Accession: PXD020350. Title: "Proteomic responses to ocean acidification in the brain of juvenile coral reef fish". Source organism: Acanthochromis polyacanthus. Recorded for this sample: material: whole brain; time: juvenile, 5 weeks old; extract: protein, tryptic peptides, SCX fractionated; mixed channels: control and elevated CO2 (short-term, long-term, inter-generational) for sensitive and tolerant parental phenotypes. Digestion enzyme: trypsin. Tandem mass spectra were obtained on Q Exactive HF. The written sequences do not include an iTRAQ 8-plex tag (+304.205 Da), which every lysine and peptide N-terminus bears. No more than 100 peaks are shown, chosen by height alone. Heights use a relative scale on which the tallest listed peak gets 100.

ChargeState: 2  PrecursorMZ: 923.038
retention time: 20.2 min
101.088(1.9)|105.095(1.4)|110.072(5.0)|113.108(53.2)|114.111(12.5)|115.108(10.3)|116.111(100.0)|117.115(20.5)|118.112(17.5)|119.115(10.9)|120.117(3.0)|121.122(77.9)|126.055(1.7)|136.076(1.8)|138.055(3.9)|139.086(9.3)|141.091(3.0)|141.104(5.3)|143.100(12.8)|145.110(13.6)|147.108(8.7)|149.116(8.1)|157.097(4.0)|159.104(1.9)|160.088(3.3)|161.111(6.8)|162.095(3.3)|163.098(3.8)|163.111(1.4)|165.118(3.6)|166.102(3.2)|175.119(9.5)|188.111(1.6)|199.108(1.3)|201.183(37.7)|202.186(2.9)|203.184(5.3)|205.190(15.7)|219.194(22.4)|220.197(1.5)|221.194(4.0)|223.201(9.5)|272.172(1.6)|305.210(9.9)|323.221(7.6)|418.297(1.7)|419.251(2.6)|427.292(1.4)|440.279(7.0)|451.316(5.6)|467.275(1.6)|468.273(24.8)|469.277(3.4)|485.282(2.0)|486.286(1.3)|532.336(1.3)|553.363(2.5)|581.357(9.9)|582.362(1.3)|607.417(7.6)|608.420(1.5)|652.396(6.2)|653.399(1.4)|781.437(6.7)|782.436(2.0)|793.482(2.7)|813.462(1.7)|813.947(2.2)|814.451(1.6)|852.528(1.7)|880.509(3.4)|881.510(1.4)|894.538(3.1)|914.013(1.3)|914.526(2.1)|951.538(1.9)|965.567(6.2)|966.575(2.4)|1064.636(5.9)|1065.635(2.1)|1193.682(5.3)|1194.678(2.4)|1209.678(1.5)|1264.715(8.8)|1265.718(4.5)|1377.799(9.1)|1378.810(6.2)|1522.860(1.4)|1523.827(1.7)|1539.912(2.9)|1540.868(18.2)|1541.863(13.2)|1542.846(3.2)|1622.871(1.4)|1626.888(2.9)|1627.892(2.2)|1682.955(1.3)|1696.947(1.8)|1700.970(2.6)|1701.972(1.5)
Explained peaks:
y1+	175.119
y2+	607.417
y4+	793.482
y5+	894.538
y6+	965.567
y7+	1064.636
y8+	1193.682
y9+	1264.715
y10+	1377.799
b1+	468.273
b2+	581.357
b3+	652.396
b4+	781.437
b5+	880.509
b6+	951.538
a1+	440.279
a2+	553.363
parent-NH3++	914.526
immonium Y	136.076
cleaved tag	305.210
reporter	113.108
reporter	114.111
reporter	115.108
reporter	116.111
reporter	117.115
reporter	118.112
reporter	119.115
reporter	120.117
reporter	121.122
b1+ isotope	469.277
b2+ isotope	582.362
y2+ isotope	608.420
b3+ isotope	653.399
b4+ isotope	782.436
b5+ isotope	881.510
y6+ isotope	966.575
y7+ isotope	1065.635
y8+ isotope	1194.678
y9+ isotope	1265.718
y10+ isotope	1378.810
Top candidate: YLAEVATGEKR - secure
Modifications: only the fixed ones
Elemental formula: C68[13C]14H137N21[15N]2O24
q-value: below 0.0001
Neutral mass: 1844.061 Da
Order not fixed by the main ion series: G8-E9